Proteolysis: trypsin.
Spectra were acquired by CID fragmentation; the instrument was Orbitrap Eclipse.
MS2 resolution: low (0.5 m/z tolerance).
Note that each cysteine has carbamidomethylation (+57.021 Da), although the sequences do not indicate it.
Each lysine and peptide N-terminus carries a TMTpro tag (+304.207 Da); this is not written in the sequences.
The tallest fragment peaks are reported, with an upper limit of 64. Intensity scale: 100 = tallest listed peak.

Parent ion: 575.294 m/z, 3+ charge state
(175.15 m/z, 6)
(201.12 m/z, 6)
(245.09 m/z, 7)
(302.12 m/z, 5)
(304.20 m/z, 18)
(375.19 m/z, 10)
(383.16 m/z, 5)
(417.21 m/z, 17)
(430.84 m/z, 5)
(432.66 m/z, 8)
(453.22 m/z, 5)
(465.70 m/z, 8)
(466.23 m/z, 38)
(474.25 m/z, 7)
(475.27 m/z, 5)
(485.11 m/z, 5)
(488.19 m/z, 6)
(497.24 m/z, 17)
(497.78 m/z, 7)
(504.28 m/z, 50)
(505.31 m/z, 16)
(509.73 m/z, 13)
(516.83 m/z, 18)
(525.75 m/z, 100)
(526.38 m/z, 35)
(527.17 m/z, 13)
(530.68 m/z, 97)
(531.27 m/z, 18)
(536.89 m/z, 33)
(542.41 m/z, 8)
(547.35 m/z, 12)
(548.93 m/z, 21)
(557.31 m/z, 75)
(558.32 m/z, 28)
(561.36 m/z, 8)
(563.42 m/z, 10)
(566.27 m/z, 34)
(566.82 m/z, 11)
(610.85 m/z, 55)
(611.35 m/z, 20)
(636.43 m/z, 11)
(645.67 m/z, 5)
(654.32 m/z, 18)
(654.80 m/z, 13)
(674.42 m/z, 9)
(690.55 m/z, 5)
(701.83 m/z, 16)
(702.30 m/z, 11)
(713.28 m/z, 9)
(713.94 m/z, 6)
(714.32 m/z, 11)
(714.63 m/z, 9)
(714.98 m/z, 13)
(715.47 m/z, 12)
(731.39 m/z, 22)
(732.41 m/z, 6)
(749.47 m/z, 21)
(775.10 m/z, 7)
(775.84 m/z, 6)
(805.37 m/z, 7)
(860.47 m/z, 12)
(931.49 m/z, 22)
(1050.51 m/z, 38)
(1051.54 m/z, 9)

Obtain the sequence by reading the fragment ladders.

Precursor m/z = 575.294, charge = 3+, neutral mass = 1722.860 Da.

y ions read from the C-terminal end; the starting point is water plus a proton (19.018):
y1 175.15: +156.13 = R
y2 304.20: +129.05 = E
y3 417.21: +113.01 = L/I
y4 504.28: +87.07 = S
y6 674.42: +170.14 = possibly A + V, or G + L/I
y7 731.39: +56.97 = G
y8 860.47: +129.08 = E
The whole peptide (MH+) lies 863.40 above the last y ion, matching residues not identified by this step

Take a proton (1.007) as the start and read the b series from the N-terminus:
b 636.43: +635.42 = residues not identified by this step
b 749.47: +113.04 = L/I
b 1050.51: +301.04 = possibly D + W

b 749.47 plus y 860.47 differs from the neutral mass plus two protons by 114.93 = D

Together the steps give [gap 635.42]LDEG[gap 170.14]SLER, with each open stretch written as its mass. I and L are not distinguished.

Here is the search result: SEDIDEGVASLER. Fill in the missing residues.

[+304.2071]-SED weighs 635.309, for the gap of 635.42.
VA weighs 170.106, for the gap of 170.14.
Whole peptide: calculated 1722.860 Da, measured 1722.860.

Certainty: 0.99
Labelled peaks:
y1	175.15
y2	304.20
y3	417.21
y8^2	430.84
b6^2	497.24
y4	504.28
y4+i	505.31
b7-H2O^2	516.83
b7^2	525.75
y5-H2O	557.31
b8-H2O^2	566.27
b9^2	610.85
b3	636.43
b10^2	654.32
y6	674.42
b11-H2O^2	701.83
y7	731.39
y7+i	732.41
b4	749.47
y8	860.47
b7	1050.51
b7+i	1051.54